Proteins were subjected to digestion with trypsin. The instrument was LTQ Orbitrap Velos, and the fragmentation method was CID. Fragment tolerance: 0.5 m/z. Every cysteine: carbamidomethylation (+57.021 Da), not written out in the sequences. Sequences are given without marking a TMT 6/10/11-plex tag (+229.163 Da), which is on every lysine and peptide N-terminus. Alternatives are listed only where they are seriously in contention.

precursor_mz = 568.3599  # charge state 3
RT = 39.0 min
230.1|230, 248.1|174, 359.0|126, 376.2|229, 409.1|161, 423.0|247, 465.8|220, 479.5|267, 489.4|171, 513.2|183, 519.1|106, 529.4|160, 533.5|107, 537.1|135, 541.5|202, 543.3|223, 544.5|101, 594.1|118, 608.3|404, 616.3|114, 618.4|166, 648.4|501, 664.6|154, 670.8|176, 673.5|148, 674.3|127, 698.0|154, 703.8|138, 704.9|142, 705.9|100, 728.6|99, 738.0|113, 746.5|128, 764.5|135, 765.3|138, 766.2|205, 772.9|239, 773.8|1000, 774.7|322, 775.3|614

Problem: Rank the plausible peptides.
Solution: EKQLQEIK [near certain, 99%]

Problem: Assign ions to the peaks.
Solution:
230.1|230 ?, 248.1|174 ?, 359.0|126 ?, 376.2|229 y1, 409.1|161 ?, 423.0|247 b3^2, 465.8|220 ?, 479.5|267 b4^2, 489.4|171 y2, 513.2|183 ?, 519.1|106 ?, 529.4|160 ?, 533.5|107 ?, 537.1|135 ?, 541.5|202 ?, 543.3|223 ?, 544.5|101 ?, 594.1|118 ?, 608.3|404 b6^2, 616.3|114 ?, 618.4|166 y3, 648.4|501 ?, 664.6|154 ?, 670.8|176 ?, 673.5|148 ?, 674.3|127 ?, 698.0|154 ?, 703.8|138 ?, 704.9|142 ?, 705.9|100 ?, 728.6|99 ?, 738.0|113 ?, 746.5|128 y4, 764.5|135 ?, 765.3|138 ?, 766.2|205 ?, 772.9|239 ?, 773.8|1000 ?, 774.7|322 ?, 775.3|614 ?

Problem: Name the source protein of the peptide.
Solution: Plastid light harvesting protein (PCAL00307_LOCUS8122, A0A6S8TQ14), residues 194 to 201; it is shared, with other genes numbering 1.

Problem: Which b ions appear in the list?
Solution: b3, b4 and b6.

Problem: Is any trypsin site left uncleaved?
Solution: 1 missed: after K2.